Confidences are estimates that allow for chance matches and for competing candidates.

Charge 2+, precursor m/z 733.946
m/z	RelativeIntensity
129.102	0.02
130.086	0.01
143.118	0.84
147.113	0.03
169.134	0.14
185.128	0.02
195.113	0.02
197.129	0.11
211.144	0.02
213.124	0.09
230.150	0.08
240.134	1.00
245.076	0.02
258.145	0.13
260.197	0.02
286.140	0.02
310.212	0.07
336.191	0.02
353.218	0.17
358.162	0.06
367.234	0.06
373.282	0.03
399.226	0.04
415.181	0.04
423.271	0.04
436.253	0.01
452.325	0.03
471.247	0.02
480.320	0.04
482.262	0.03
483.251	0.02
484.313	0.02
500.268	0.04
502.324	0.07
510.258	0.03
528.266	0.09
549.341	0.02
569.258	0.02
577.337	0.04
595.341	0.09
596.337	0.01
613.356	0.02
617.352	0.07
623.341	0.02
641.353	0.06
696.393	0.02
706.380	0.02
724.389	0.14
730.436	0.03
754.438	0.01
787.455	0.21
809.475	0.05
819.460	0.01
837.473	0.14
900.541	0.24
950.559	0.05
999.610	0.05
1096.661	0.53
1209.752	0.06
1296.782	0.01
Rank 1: [Carbamidomethyl]-ISLPVIGLDELLK - probable
Modified residues: carbamidomethylation on the N-terminus | Intensity explained: 81% | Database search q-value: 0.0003 | Protein's organism: Mus musculus | Precursor neutral mass: 1465.877 Da | Stretches of unproven order: none
Peak identities: y1-H2O (129.102) | y1-NH3 (130.086) | a1 (143.118) | y1 (147.113) | PV-CO internal (169.134) | PV internal (197.129) | LP internal (211.144) | a2 (230.150) | b2-H2O (240.134) | DE internal (245.076) | b2 (258.145) | y2 (260.197) | GLD internal (286.140) | LPV internal (310.212) | b3-H2O (353.218) | LDE internal (358.162) | PVIG internal (367.234) | y3 (373.282) | IGLD internal (399.226) | GLDE internal (415.181) | LDEL internal (471.247) | PVIGL internal (480.320) | y4-H2O (484.313) | y4 (502.324) | b5-H2O (549.341) | PVIGLD internal (595.341) | y5 (617.352) | y6 (730.436) | y7 (787.455) | y8 (900.541) | y9 (999.610) | y10 (1096.661) | y11 (1209.752) | y12 (1296.782)

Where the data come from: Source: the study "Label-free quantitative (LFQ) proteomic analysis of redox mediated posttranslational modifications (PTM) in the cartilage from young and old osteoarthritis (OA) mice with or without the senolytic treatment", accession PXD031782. Source species: Mus musculus. The sample: strain: C57BL/6; material: knee joint cartilage; health: osteoarthritis (anterior cruciate ligament transection). Proteins were digested with trypsin. Instrument = Q Exactive HF.